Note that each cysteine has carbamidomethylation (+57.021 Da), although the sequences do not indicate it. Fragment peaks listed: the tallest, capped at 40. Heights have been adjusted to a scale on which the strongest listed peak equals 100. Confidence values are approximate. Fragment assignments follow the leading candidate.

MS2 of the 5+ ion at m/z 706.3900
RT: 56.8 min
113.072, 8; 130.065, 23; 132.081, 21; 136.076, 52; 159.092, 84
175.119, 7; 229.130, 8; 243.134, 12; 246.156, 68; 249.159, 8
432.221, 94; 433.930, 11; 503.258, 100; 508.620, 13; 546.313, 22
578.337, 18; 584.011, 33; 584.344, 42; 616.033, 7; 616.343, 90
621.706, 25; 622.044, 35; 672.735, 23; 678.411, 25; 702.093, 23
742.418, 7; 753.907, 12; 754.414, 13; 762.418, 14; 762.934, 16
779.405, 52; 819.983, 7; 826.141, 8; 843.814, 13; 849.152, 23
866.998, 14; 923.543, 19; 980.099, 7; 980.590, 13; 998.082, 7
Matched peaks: y1 +R at 175.12 | y2 +A at 246.16 | y4 +GE at 432.22 | y5 +A at 503.26 | y6 +L at 616.34 | y7 +Y at 779.41 | b16^3+ at 584.34 | b23^3+ at 826.14 | y2-NH3 at 229.13 | b14-H2O^2+ at 753.91 | b16-H2O^2+ at 867.00 | b17-H2O^2+ at 923.54 | LE internal at 243.13 | Y immonium at 136.08 | W immonium at 159.09 | b14-H2O^2+ isotope at 754.41
Proposed sequence: [Acetyl]-ALDHITTLLRPGGHLLLIGALEESWYLAGEAR
Conf.: 90%
Runners-up: none
PTMs: acetylation on the N-terminus
Elemental formula: C161H255N43O46
Theoretical neutral mass: 3526.8936 Da
Intensity explained: 63%
Cleavages seen: 8 of 31
Protein's organism: Homo sapiens
Order taken from the database: A1-L16, L17-E23, S24-W25, G29-E30

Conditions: Organism of origin: Homo sapiens. The enzyme used for digestion was trypsin. Fragmentation type: HCD.